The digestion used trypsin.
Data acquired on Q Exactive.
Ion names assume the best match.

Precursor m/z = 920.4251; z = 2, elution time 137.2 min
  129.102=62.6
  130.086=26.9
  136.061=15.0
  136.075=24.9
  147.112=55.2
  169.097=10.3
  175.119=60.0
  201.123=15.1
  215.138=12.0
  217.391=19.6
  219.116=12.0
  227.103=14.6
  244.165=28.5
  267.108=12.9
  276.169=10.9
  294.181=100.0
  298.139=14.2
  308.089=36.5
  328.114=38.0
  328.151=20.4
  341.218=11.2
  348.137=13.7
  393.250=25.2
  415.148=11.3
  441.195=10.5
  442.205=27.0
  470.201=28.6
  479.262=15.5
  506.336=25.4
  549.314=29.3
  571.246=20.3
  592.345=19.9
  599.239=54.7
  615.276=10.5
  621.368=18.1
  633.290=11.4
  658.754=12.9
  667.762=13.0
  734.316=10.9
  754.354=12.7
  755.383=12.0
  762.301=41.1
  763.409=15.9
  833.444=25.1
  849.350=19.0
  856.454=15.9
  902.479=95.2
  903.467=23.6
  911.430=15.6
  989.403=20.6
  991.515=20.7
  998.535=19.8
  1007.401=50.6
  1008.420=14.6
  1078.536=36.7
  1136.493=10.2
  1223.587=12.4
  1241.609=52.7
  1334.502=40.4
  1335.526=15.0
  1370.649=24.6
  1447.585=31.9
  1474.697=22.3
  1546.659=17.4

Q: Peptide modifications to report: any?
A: None to report.

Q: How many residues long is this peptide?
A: Length: 17 residues.

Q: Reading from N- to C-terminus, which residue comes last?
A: It is lysine (K).

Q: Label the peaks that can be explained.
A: y1 +K at 147.11; y2 +F at 294.18; y3 +V at 393.25; y4 +L at 506.34; y5 +D at 621.37; y7 +PD at 833.44; y9 +AS at 991.52; y10 +S at 1078.54; y11 +Y at 1241.61; y12 +E at 1370.65; y13++ +H at 754.35; b5 at 470.20; b6 +E at 599.24; b7 +Y at 762.30; b8 +S at 849.35; b10 +AS at 1007.40; b13 +PDD at 1334.50; b13++ at 667.76; b14 +L at 1447.59; b15 +V at 1546.66; y1-H2O at 129.10; y1-NH3 at 130.09; y2-H2O at 276.17; y8-H2O at 902.48; y11-H2O at 1223.59; b10-H2O at 989.40; b13-H2O++ at 658.75; a5 at 442.21; a6 at 571.25; parent-H2O++ at 911.43; internal HE at 267.11; internal PDD at 328.11; internal SPDD at 415.15; internal PDDL at 441.20; imm. Y at 136.08

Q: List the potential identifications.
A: SGSTHEYSASPDDLVFK (0.99)

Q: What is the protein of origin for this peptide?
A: Carboxypeptidase E (cpe, Q6NSM5), residues 241 to 257.

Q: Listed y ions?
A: y1, y2, y3, y4, y5, y7, y9, y10, y11, y12 and y13.

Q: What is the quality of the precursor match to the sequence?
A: Calc. m/z 920.4234, error +1.8 ppm.

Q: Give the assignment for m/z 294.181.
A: m/z 294.181 represents y2, namely the last 2 residues (FK), charge 1+.